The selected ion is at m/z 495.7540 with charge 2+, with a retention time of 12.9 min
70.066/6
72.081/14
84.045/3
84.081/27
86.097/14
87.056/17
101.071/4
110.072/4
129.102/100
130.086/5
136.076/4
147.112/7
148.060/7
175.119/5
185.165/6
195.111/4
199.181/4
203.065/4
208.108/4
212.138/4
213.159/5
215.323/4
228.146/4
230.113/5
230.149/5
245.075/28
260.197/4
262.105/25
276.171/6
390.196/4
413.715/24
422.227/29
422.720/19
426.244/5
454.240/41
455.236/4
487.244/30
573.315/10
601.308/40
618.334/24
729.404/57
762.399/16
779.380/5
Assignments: 148.060 = y1 +E; 262.105 = y2 +N; 390.196 = y3 +K; 228.146 = b2 +RA; 454.240 = b4 +PE; 601.308 = b5 +F; 729.404 = b6 +K; 422.227 = b7++ +N; 245.075 = y2-NH3; 413.715 = b7-NH3++; 426.244 = a4; 573.315 = a5; 487.244 = parent-NH3++; 276.171 = int(FK); 70.066 = immonium P; 84.045 = immonium E-H2O; 84.081 = immonium K-NH3; 87.056 = immonium N
Proposed sequence: RAPEFKNE
Match probability: 99%
Mods: none; Chemical formula: C43H67N13O14; Share of listed intensity explained: 57%; Bonds covered: 5 of 7; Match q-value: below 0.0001; Source protein: Probable enoyl-CoA hydratase, mitochondrial (A0A7M7PYG9); Measured neutral mass: 989.493 Da; Order not shown by the fragments: R1-A2, P3-E4

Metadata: Taxon: Nasonia vitripennis. The protease used was trypsin. Acquisition was done on Q Exactive HF.